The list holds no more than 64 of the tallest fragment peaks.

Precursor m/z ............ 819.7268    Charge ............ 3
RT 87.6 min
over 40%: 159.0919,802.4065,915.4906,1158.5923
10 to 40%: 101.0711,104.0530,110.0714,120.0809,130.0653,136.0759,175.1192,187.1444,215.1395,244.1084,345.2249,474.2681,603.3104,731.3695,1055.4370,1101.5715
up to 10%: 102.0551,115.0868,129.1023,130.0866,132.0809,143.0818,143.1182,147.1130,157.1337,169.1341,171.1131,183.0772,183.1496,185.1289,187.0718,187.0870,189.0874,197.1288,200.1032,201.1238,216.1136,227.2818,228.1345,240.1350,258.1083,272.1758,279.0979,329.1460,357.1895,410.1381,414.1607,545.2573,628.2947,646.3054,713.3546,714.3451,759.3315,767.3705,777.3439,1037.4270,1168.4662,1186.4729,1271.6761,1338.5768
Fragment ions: y7 = 802.4065 | Imm-W = 159.0919 | y8 = 915.4906 | y10 = 1158.5923 | a2 = 187.1444 | y6 = 731.3695 | Imm-Y = 136.0759 | y1 = 175.1192 | y3 = 345.2249 | Imm-M = 104.0530 | y5 = 603.3104 | b9 = 1055.4370 | y4 = 474.2681 | y9 = 1101.5715 | internal GW = 244.1084 | b2 = 215.1395 | Imm-Q = 101.0711 | internal GW-CO = 216.1136 | internal AQ = 200.1032 | Imm-E = 102.0551 | b10-H2O = 1168.4662 | b6-H2O = 628.2947 | b10 = 1186.4729 | internal LGW = 357.1895 | y11 = 1271.6761 | b7-H2O = 759.3315 | internal LA-CO = 157.1337 | y6-NH3 = 714.3451 | internal LG = 171.1131 | internal YD = 279.0979 | b12-H2O = 1338.5768 | b9-H2O = 1037.4270 | b6 = 646.3054 | b7 = 777.3439 | internal MYD = 410.1381 | internal LG-CO = 143.1182 | internal LA = 185.1289 | internal QE = 258.1083 | y6-H2O = 713.3546 | internal LS = 201.1238 | b5 = 545.2573 | internal AQE = 329.1460 | internal EG = 187.0718 | b2-H2O = 197.1288
Candidate peptides:
1) TLSDQTMYDMLGWLAQEEGIR [0.90]
PTMs: none
Formula: C106H165N27O36S2
Calculated mass: 2456.1352 Da
Precursor mass error: +9.5 ppm
Matched intensity: 83%
Cleavages seen: 15 of 20
Peptide ends: one end was not made by the enzyme

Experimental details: For digestion, trypsin was used. Fragmentation = HCD.